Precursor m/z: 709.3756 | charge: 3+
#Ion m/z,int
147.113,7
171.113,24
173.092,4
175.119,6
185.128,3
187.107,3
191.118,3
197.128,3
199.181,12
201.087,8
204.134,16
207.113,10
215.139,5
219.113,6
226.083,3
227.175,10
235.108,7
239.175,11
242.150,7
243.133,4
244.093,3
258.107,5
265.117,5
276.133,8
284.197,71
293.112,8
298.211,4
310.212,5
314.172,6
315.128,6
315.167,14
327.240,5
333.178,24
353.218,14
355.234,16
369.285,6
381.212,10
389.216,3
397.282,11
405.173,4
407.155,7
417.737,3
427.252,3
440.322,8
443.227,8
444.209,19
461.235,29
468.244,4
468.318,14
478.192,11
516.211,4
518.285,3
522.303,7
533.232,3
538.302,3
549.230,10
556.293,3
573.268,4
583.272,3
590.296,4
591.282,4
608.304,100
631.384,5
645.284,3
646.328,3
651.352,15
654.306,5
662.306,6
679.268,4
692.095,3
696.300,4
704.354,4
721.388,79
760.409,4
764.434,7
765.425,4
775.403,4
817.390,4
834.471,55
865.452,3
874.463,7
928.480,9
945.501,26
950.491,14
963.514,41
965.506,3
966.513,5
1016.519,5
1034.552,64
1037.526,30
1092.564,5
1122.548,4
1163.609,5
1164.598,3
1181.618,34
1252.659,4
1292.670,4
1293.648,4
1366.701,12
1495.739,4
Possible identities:
- GLLLAYENAFAELLFQEGK [firm, 99%]
Modifications: none | Chemical formula: C100H152N22O29 | Calculated monoisotopic mass: 2125.1096 Da | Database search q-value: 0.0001 | Order taken from the database: G1-L2
Assigned peaks: 608.30 y_5, 721.39 y_6, 284.20 b_3, 1034.55 y_9, 834.47 y_7, 963.51 y_8, 1181.62 y_10, 461.24 y_4, 945.50 b_9, 333.18 y_3, 171.11 b_2, 444.21 y_4-NH3, 204.13 y_2, 315.17 y_3-H2O, 468.32 b_5, 199.18 internal-LL-CO, 1366.70 y_12, 397.28 b_4, 478.19 internal-AYEN, 207.11 internal-AY-CO, 227.18 internal-LL, 928.48 b_9-NH3, 443.23 y_4-H2O, 201.09 internal-AE, 440.32 a_5, 276.13 internal-FQ, 293.11 internal-YE, 147.11 y_1, 407.16 internal-YEN, 235.11 internal-AY, 874.46 b_8, 219.11 internal-AF, 369.29 a_4, 315.13 internal-ENA, 314.17 internal-AEL, 215.14 internal-EL-CO, 631.38 b_6, 1092.56 b_10, 1163.61 b_11, 265.12 internal-YE-CO, 258.11 internal-QE, 1252.66 y_11, 243.13 internal-EL, 405.17 internal-FQE, 298.21 internal-LLA, 704.35 y_6-NH3, 1495.74 y_13, 591.28 y_5-NH3, 590.30 y_5-H2O, 173.09 internal-AE-CO, 244.09 internal-EN, 1164.60 y_10-NH3, 389.22 internal-LFQ, 427.25 internal-AELL, 191.12 internal-AF-CO, 185.13 internal-LA, 187.11 y_2-NH3, 226.08 internal-EN-H2O, 417.74 y_7++

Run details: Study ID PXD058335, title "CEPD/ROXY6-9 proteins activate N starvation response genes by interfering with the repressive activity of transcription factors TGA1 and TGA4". Sampled organism(s): Arabidopsis thaliana. Sample conditions: strain: Col-0; material: root; treatment: biotin 150 µM, 1 h; extract: streptavidin pull-down of biotinylated proteins. The proteins had been digested by trypsin. Acquisition was done on Q Exactive HF. Charge deconvolution was applied to those fragments whose charge was readable.